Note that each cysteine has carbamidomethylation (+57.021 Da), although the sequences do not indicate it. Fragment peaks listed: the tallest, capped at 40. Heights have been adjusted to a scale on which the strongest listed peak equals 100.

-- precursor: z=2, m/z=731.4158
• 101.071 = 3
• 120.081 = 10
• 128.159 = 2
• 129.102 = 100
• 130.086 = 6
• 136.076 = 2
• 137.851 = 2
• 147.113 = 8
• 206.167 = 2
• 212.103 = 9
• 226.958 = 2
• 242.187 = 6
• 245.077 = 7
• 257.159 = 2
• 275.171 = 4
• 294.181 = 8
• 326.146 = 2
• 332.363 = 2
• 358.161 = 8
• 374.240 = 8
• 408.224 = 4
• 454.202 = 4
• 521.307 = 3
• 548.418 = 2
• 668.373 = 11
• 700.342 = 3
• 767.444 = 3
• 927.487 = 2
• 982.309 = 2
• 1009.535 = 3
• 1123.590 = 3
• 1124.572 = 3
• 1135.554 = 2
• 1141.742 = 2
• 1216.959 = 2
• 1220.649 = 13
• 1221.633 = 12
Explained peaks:
ion	m/z
y1 +K	147.11
y2 +F	294.18
y3 +N	408.22
y4 +L	521.31
y5 +F	668.37
y6 +V	767.44
y8 +NQ	1009.54
y9 +N	1123.59
y10 +P	1220.65
b2 +LK	242.19
y1-H2O	129.10
y1-NH3	130.09
internal-PNN	326.15
internal-PNNQ	454.20
internal-PNNQVF	700.34
immonium Q	101.07
immonium F	120.08
Possible peptides: {"LKPNNQVFLNFK": "99%"}
Formula: C69H108N18O17
Mass error: +2.1 ppm
Explained intensity: 71%
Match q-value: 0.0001
Protein: Malate:quinone oxidoreductase (mqo, O24913)
Protein positions: 181-192
Taxon: Helicobacter pylori
Stretches of unproven order: L1-K2, N5-Q6

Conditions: Recorded for this sample: organism: Helicobacter pylori. Peptides were generated by digestion with trypsin.